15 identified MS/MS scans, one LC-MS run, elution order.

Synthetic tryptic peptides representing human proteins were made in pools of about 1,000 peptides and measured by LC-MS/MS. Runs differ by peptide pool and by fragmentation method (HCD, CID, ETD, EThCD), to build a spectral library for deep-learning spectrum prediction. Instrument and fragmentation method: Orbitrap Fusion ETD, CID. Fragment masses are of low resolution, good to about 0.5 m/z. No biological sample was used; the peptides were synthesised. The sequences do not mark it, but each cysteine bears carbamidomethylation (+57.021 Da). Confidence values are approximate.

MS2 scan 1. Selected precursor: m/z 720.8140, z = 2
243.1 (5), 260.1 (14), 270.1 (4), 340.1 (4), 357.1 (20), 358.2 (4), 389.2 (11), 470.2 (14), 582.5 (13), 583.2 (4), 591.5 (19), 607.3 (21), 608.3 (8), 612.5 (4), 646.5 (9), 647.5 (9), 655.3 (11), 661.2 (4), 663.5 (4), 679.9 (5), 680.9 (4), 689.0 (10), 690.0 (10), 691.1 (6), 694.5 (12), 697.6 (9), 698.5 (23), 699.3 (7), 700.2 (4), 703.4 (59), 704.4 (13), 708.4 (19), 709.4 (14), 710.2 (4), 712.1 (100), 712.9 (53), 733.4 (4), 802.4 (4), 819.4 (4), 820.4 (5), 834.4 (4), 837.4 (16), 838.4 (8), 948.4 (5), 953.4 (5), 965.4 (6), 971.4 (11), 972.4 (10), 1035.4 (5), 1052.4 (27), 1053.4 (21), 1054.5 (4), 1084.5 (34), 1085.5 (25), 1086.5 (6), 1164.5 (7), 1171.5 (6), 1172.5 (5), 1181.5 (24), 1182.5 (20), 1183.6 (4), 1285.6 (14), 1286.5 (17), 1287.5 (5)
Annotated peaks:
- precursor-H2O++, 712.1
- b9, 1084.5
- y9, 1052.4
- b9 isotope, 1085.5
- y10, 1181.5
- y5, 607.3
- y9 isotope, 1053.4
- y3, 357.1
- y10 isotope, 1182.5
- y6, 708.4
- y10++, 591.5
- y7, 837.4
- b11, 1285.6
- y4, 470.2
- b2, 260.1
- y10-H2O++, 582.5
- y11++, 655.3
- b3, 389.2
- b8, 971.4
- y11-H2O++, 646.5
- y5 isotope, 608.3
- y7 isotope, 838.4
- y10-NH3, 1164.5
- y8, 965.4
- b10, 1171.5
- y8-NH3, 948.4
- b10 isotope, 1172.5
- y7-NH3, 820.4
- b8-H2O, 953.4
- b2-NH3, 243.1
- y9-NH3, 1035.4
- y3-NH3, 340.1
- y7-H2O, 819.4
- b6, 733.4
- y2, 270.1
- b7, 834.4
- y3 isotope, 358.2
Ranking:
  MQESQETHISNH, probability 0.99
Mods: none
Formula: C57H89N19O23S
Matched intensity: 63%

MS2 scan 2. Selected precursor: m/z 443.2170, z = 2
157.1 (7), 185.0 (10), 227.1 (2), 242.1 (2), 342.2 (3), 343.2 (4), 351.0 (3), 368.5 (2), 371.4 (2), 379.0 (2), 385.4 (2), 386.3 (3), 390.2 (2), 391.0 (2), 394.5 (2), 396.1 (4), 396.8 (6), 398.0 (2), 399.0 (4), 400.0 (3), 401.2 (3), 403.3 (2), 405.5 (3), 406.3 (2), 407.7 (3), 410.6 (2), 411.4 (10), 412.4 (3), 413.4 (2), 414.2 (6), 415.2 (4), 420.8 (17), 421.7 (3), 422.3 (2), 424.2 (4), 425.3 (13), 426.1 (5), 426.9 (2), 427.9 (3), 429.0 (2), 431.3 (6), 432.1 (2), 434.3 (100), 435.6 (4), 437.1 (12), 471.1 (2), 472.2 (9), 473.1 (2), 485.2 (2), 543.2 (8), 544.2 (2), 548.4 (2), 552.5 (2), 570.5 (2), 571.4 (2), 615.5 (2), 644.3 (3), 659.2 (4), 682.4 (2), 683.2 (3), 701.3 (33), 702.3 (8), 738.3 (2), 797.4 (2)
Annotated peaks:
- precursor-H2O++, 434.3
- y7, 701.3
- b2, 185.0
- y4, 472.2
- y5, 543.2
- y7 isotope, 702.3
- a2, 157.1
- b5, 414.2
- b4, 343.2
- y8++, 407.7
- y6, 644.3
- a5, 386.3
- y3, 401.2
- y7-H2O, 683.2
- y5 isotope, 544.2
- y4 isotope, 473.1
Ranking:
  ALGTAAHNM, probability 0.99
Mods: none
Formula: C36H60N12O12S
Matched intensity: 55%

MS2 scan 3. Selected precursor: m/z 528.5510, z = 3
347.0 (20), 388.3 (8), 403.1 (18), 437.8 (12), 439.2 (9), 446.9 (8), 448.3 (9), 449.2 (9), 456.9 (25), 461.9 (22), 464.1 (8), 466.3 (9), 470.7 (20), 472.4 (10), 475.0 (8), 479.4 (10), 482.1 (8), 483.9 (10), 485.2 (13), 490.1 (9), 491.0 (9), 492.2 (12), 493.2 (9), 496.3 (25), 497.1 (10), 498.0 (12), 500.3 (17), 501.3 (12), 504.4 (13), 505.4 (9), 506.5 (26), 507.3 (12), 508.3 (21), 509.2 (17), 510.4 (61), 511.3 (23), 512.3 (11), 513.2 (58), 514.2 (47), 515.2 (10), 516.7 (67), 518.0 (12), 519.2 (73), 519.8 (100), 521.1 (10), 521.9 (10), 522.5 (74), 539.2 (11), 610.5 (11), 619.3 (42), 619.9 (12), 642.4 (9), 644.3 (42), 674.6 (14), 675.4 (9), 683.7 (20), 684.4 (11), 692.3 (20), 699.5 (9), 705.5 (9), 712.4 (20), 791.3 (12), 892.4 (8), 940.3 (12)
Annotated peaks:
- precursor-H2O+++, 522.5
- y10++, 619.3
- y5, 644.3
- y12++, 712.4
- y11++, 683.7
- b6, 692.3
- b8++, 470.7
- y3, 403.1
- y6, 791.3
- b8, 940.3
- y9++, 539.2
- y7++, 446.9
- b7-H2O++, 388.3
- y7, 892.4
Ranking:
  CGECGKTFIQCSH, probability 0.99
Mods: only the fixed ones
Formula: C63H98N20O22S3
Matched intensity: 25%

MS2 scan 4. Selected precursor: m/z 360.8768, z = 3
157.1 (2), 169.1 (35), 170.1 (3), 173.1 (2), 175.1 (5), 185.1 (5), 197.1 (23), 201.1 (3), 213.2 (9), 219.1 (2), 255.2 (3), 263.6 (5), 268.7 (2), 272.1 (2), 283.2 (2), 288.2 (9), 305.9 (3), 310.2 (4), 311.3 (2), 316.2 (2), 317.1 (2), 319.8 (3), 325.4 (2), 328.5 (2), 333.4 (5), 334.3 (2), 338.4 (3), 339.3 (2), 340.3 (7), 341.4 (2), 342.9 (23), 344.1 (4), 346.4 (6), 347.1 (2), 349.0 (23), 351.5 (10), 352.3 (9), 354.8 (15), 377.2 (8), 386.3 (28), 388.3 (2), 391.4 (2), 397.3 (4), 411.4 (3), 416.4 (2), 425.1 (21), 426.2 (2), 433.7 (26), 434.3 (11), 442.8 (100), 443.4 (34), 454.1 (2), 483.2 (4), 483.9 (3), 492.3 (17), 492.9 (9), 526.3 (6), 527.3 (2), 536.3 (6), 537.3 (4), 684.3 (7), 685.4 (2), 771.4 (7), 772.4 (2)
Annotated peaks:
- y8++, 442.8
- a2, 169.1
- y7++, 386.3
- y8-H2O++, 433.7
- b2, 197.1
- y6++, 342.9
- y3, 425.1
- y9++, 492.3
- precursor-H2O+++, 354.8
- y3++, 213.2
- y2, 288.2
- y7, 771.4
- y6, 684.3
- y4, 526.3
- y1, 175.1
- b3, 310.2
- y1-H2O, 157.1
- y3 isotope, 426.2
- y7 isotope, 772.4
- y6 isotope, 685.4
- y4 isotope, 527.3
Ranking:
  PVLSGTTHIR, probability 0.99
Mods: none
Formula: C47H81N15O14
Matched intensity: 62%

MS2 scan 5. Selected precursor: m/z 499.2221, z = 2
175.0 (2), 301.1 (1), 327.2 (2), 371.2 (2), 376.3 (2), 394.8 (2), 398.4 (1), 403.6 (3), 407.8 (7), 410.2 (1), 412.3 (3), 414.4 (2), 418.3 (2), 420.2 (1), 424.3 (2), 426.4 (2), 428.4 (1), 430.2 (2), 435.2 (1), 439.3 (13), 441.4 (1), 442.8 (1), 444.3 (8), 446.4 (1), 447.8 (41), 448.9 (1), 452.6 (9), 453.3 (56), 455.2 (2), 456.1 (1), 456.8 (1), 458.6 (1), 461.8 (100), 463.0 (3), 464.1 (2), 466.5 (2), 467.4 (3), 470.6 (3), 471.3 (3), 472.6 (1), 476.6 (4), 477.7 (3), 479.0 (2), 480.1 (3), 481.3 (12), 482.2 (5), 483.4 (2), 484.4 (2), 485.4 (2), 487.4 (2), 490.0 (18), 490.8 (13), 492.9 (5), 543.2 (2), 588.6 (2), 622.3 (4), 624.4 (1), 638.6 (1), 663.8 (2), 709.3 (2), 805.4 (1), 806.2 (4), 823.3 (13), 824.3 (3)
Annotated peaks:
- b8++, 461.8
- precursor-H2O++, 490.0
- y7 or b7, 823.3
- b5, 622.3
- b6, 709.3
- y4, 376.3
Ranking:
  SSHFYSNVG, probability 0.98
Mods: none
Formula: C44H60N12O15
Matched intensity: 35%

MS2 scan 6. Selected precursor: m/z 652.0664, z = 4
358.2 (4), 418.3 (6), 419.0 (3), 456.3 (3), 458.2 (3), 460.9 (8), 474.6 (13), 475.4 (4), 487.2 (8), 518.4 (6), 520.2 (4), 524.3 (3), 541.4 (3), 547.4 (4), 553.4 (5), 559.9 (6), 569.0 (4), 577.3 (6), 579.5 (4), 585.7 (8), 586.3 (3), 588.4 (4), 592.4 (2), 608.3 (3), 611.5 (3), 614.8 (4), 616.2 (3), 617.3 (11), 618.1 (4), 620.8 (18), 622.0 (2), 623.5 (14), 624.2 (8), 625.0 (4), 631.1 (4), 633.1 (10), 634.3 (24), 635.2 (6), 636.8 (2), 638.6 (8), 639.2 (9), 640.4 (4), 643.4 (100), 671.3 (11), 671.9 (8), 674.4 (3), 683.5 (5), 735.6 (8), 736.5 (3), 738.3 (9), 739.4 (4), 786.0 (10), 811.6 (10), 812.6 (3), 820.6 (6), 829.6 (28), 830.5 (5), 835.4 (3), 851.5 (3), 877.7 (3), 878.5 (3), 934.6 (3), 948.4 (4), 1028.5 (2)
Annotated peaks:
- y15++, 829.6
- y11++, 620.8
- y17+++, 623.5
- b9++, 474.6
- y12++, 671.3
- y14++, 786.0
- b12++, 633.1
- b7, 738.3
- y13++, 735.6
- b7 isotope, 739.4
- b9, 948.4
- b8, 835.4
- y17++, 934.6
Ranking:
  SHTSPDIPLSTQTGIQENCAHGVR, probability 0.90
Mods: only the fixed ones
Formula: C107H173N35O39S
Matched intensity: 28%

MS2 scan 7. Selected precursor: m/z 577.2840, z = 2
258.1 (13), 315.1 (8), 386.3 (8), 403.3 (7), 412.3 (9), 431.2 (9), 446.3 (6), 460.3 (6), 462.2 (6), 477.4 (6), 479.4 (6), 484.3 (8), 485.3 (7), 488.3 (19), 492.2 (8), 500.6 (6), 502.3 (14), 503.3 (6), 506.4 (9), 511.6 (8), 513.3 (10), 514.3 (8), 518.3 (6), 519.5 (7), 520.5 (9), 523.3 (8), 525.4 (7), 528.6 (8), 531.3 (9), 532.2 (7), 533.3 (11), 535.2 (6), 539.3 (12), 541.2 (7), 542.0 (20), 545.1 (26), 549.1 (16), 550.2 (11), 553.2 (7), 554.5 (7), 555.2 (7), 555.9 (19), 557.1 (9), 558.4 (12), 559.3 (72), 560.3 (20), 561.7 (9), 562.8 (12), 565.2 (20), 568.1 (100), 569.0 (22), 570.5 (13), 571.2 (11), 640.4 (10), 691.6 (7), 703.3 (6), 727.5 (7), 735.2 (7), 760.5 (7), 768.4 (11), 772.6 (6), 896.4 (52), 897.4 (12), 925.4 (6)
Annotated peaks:
- precursor-H2O++, 568.1
- y9, 896.4
- y10++, 542.0
- b2, 258.1
- y9 isotope, 897.4
- y5, 539.3
- y7, 768.4
- y6, 640.4
- b3, 315.1
- b4, 386.3
Ranking:
  AWGAQTFTSGK, probability 0.99
Mods: none
Formula: C52H76N14O16
Matched intensity: 30%

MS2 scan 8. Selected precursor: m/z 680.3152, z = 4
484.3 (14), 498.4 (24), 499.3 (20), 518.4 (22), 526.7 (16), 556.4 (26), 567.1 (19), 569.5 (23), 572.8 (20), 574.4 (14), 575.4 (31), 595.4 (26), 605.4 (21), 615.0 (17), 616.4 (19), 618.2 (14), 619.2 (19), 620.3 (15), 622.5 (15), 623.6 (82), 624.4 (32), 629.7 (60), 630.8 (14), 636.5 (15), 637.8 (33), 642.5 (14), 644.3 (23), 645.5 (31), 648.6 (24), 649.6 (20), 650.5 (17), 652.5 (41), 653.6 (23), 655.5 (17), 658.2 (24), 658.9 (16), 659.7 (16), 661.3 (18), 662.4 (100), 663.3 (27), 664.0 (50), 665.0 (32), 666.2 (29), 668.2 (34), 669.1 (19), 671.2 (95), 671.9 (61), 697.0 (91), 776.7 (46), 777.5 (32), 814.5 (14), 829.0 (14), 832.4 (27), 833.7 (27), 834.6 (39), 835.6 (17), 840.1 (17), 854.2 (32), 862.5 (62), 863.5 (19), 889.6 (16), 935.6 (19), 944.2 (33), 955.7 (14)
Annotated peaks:
- y12++, 697.0
- y11++, 623.6
- y15++, 862.5
- y16+++, 629.7
- b11++, 664.0
- y13++, 776.7
- y16++, 944.2
- y15+++, 575.4
- b7, 832.4
- b8++, 498.4
Ranking:
  FAHVFTEYGNCFTFNHGETLQAK, probability 0.90
Mods: only the fixed ones
Formula: C124H172N32O36S
Matched intensity: 27%

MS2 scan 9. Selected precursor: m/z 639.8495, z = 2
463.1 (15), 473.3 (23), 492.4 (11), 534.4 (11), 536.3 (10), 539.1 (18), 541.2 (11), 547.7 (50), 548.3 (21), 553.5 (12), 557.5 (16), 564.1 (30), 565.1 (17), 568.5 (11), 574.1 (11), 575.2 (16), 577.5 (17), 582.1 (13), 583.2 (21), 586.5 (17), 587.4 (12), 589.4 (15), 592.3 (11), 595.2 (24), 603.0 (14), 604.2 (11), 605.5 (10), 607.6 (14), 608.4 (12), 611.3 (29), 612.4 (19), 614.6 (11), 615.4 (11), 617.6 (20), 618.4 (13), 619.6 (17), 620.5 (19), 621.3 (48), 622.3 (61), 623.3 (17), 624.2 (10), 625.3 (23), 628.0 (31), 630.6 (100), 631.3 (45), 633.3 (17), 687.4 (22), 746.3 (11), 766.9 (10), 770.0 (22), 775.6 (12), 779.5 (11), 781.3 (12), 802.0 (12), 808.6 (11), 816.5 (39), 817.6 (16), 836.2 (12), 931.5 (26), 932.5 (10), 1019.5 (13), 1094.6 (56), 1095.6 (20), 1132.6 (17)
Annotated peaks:
- precursor-H2O++, 630.6
- y9, 1094.6
- y9++, 547.7
- y7, 816.5
- y8, 931.5
- y4, 473.3
- y6, 687.4
- y9 isotope, 1095.6
- b10, 1132.6
- y5, 586.5
- y7 isotope, 817.6
- b4, 463.1
- b9, 1019.5
- b5, 592.3
- y8 isotope, 932.5
Ranking:
  LAYDETLNVLK, probability 0.99
Mods: none
Formula: C58H95N13O19
Matched intensity: 33%

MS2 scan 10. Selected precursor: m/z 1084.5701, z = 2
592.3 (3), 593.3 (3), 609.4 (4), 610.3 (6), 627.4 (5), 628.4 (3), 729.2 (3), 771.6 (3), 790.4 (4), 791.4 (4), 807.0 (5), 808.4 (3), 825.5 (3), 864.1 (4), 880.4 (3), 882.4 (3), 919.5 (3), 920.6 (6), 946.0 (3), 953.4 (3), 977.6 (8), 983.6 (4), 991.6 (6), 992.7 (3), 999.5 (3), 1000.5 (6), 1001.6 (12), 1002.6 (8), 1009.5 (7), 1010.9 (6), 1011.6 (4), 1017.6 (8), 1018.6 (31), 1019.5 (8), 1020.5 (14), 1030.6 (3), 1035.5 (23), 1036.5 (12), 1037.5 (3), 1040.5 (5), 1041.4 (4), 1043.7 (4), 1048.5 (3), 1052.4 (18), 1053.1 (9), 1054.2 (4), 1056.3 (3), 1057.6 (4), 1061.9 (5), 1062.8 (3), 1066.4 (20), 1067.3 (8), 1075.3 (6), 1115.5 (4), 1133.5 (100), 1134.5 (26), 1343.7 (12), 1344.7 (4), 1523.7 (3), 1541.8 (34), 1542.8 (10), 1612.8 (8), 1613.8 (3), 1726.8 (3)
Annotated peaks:
- y11, 1133.5
- y15, 1541.8
- b10-NH3, 1018.6
- y11 isotope, 1134.5
- b10, 1035.5
- y10, 1036.5
- y13, 1343.7
- y15 isotope, 1542.8
- y19++, 977.6
- b10-H2O, 1017.6
- b10-NH3 isotope, 1019.5
- y16, 1612.8
- y18++, 920.6
- b6, 627.4
- y16++, 807.0
- b6-H2O, 609.4
- y13 isotope, 1344.7
- y17, 1726.8
- y7, 729.2
- y10 isotope, 1037.5
- b8-NH3, 808.4
- b8, 825.5
- y16 isotope, 1613.8
- y15-H2O, 1523.7
Ranking:
  TLNLNAPTPIPPPITSHAGQE, probability 0.99
Mods: none
Formula: C96H154N26O31
Matched intensity: 60%

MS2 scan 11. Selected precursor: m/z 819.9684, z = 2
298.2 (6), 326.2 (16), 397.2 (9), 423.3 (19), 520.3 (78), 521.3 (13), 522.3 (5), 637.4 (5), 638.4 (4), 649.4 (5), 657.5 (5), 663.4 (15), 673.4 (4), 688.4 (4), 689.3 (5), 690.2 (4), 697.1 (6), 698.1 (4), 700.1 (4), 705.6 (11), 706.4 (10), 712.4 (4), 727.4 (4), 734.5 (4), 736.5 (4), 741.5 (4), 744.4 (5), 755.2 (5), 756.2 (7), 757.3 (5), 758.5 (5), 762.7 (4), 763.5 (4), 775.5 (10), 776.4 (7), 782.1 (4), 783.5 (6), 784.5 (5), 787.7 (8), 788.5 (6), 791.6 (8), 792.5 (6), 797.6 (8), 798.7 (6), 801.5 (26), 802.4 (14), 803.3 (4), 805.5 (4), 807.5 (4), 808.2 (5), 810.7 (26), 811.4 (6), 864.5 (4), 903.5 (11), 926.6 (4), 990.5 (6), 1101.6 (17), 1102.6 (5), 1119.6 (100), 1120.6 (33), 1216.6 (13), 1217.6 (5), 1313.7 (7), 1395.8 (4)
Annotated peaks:
- b11, 1119.6
- y5, 520.3
- b11 isotope, 1120.6
- precursor-H2O++, 810.7
- y4, 423.3
- b11-H2O, 1101.6
- y3, 326.2
- y5 isotope, 521.3
- b12, 1216.6
- b9, 903.5
- b7, 775.5
- b13, 1313.7
- b10, 990.5
- b7-NH3, 758.5
- b12 isotope, 1217.6
- y6, 649.4
- y15++, 763.5
- y8, 807.5
- y9, 864.5
- y14-NH3, 1395.8
Ranking:
  ILIHGLQGASEPPPPL, probability 0.99
Mods: none
Formula: C76H123N19O21
Matched intensity: 57%

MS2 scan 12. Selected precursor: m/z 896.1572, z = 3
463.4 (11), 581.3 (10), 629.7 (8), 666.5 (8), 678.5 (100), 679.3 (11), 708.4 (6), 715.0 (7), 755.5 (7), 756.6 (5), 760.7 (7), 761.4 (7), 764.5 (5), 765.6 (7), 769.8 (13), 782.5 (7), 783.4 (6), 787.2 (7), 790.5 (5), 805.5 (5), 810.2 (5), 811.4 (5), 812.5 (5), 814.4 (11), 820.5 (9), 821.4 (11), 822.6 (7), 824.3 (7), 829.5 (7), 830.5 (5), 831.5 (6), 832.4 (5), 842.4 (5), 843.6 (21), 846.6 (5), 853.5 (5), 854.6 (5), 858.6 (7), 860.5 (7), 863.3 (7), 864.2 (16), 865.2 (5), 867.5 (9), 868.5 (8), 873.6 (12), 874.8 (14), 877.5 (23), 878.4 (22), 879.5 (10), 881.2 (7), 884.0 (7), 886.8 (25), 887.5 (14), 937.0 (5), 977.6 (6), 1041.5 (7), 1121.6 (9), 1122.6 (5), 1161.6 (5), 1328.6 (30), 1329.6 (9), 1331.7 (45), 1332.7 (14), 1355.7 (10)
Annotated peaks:
- y12++, 678.5
- b12, 1331.7
- b12 isotope, 1332.7
- b7, 814.4
- y10++, 581.3
- y12, 1355.7
- b10, 1121.6
- y22+++, 820.5
- b12++, 666.5
- b13++, 715.0
- b16++, 860.5
- y6, 755.5
- y17++, 937.0
- y10, 1161.6
- b10 isotope, 1122.6
- y7-NH3, 853.5
Ranking:
  LNERAETPPLPIPPPPPDIQPLER, probability 0.90
Mods: none
Formula: C122H196N32O36
Matched intensity: 36%

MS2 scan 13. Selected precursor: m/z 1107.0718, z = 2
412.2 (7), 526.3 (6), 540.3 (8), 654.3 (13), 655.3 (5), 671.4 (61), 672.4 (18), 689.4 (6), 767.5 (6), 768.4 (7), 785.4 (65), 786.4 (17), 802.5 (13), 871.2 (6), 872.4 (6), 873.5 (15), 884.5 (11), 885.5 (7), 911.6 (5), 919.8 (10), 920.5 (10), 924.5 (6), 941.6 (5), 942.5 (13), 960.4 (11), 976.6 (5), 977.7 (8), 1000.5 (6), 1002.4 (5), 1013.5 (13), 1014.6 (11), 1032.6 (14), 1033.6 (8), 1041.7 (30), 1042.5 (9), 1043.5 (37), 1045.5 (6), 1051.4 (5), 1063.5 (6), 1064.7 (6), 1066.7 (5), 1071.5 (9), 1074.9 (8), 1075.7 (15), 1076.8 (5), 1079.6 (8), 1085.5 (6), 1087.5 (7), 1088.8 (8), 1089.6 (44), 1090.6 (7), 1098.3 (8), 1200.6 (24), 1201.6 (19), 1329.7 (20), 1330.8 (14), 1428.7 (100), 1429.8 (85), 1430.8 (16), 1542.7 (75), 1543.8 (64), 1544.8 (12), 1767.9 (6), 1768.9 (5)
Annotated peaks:
- b12, 1428.7
- b12 isotope, 1429.8
- b13, 1542.7
- y7, 785.4
- b13 isotope, 1543.8
- y6, 671.4
- b18++, 1041.7
- b10, 1200.6
- b11, 1329.7
- b10 isotope, 1201.6
- y6 isotope, 672.4
- b11 isotope, 1330.8
- y9, 1013.5
- y6-NH3, 654.3
- y8 or b15++, 884.5
- y9 isotope, 1014.6
- b17++, 977.7
- b9, 1087.5
- y7-NH3, 768.4
- b15, 1767.9
- y7-H2O, 767.5
- y6-NH3 isotope, 655.3
- y16-H2O++, 941.6
Ranking:
  VTLIQM[Oxidation]THFLEVNPQADQL, probability 0.99
Mods: oxidation on M6
Formula: C98H157N25O31S
Matched intensity: 62%

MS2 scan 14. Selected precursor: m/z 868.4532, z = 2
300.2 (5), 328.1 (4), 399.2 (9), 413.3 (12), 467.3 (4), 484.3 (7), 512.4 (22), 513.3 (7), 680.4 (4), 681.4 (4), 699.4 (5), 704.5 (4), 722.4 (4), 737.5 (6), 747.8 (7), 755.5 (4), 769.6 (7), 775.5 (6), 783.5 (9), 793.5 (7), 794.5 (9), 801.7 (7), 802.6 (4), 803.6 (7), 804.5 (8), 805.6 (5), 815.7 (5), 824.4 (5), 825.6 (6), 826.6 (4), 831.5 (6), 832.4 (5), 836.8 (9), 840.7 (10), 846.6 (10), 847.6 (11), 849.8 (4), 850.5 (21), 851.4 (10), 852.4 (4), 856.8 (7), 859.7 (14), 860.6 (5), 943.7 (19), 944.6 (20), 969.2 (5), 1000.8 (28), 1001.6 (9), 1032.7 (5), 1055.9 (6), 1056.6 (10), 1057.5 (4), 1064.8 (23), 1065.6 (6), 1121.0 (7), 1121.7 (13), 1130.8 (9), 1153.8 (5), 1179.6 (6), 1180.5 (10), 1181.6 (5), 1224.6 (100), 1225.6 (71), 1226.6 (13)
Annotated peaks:
- y11, 1224.6
- y11 isotope, 1225.6
- b5, 512.4
- precursor-H2O++, 859.7
- y9, 1056.6
- b9-H2O, 846.6
- b4, 399.2
- b8, 793.5
- a5, 484.3
- b5 isotope, 513.3
- b8-H2O, 775.5
- a3, 300.2
- b3, 328.1
- b7, 680.4
- y9 isotope, 1057.5
Ranking:
  LVDAIPALADELVMEH, probability 0.85
  something else, probability 0.15
Mods: none
Formula: C77H126N18O25S
Matched intensity: 41%

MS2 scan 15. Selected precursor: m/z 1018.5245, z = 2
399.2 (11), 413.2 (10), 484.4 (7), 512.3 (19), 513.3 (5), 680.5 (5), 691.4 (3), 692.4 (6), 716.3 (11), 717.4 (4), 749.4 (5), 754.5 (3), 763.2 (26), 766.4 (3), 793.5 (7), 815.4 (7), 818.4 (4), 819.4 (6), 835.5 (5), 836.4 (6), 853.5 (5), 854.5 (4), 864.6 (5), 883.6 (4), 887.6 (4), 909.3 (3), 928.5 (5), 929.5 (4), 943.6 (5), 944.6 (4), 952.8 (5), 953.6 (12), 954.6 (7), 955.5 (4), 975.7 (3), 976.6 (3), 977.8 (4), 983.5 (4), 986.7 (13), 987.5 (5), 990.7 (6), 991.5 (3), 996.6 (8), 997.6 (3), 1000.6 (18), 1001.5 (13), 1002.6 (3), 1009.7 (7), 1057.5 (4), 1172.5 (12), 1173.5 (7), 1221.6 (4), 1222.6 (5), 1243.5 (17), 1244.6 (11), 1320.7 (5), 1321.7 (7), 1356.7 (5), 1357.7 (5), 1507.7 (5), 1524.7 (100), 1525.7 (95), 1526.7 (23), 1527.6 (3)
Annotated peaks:
- y14, 1524.7
- y14 isotope, 1525.7
- y14++, 763.2
- b5, 512.3
- y11, 1243.5
- y10, 1172.5
- y6, 716.3
- y11 isotope, 1244.6
- b4, 399.2
- y10 isotope, 1173.5
- a5, 484.4
- y7, 815.4
- precursor-H2O++, 1009.7
- b8, 793.5
- y15++, 819.4
- y14-NH3, 1507.7
- b13, 1320.7
- b9, 864.6
- y8, 928.5
- b5 isotope, 513.3
- b7, 680.5
- y12, 1356.7
- y6 isotope, 717.4
- b12, 1221.6
- y9, 1057.5
Ranking:
  LVDAIPALADELVM[Oxidation]EHGNL, probability 0.99
Mods: oxidation on M14
Formula: C89H146N22O30S
Matched intensity: 62%